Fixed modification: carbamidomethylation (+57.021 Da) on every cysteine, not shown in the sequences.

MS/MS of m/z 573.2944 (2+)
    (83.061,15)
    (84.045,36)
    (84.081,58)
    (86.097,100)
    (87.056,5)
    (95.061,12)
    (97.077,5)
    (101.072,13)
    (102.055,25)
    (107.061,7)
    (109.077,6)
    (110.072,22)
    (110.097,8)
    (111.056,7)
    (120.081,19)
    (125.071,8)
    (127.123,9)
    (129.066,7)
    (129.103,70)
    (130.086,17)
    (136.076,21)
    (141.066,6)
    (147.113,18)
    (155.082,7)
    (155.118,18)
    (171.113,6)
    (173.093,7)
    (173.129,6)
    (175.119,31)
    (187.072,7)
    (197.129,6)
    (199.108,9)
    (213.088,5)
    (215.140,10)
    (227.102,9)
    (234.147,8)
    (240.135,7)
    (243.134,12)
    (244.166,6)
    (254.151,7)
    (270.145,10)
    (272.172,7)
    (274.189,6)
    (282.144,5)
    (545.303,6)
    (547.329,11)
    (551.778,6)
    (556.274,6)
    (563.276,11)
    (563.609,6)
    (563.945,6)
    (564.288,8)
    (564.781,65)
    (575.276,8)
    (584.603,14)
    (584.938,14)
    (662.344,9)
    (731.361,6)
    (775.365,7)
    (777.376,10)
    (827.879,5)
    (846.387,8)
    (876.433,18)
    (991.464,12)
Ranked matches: {"(+26)-KDVDDATLSR": "70%", "something else": "30%"}
Neutral mass: 1144.574 Da
Matched peaks: 84.081 -> Imm-K-NH3; 86.097 -> Imm-L/I; 127.123 -> a1; 155.118 -> b1; 175.119 -> y1; 270.145 -> b2; 547.329 -> y5; 564.288 -> p-H2O²⁺; 564.781 -> p-NH3²⁺; 662.344 -> y6; 777.376 -> y7; 876.433 -> y8; 991.464 -> y9

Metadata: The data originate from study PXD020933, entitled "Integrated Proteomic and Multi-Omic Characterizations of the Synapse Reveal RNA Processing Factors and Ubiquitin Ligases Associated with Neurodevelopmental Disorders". Species listed for the study: Homo sapiens and Mus musculus. Experimental condition: strain: hiPSC-derived induced neurons; material: induced neurons; time: 3 weeks; extract: postsynaptic density fraction. Peptides were generated by digestion with trypsin. Tandem mass spectra were obtained on Q Exactive by means of HCD fragmentation.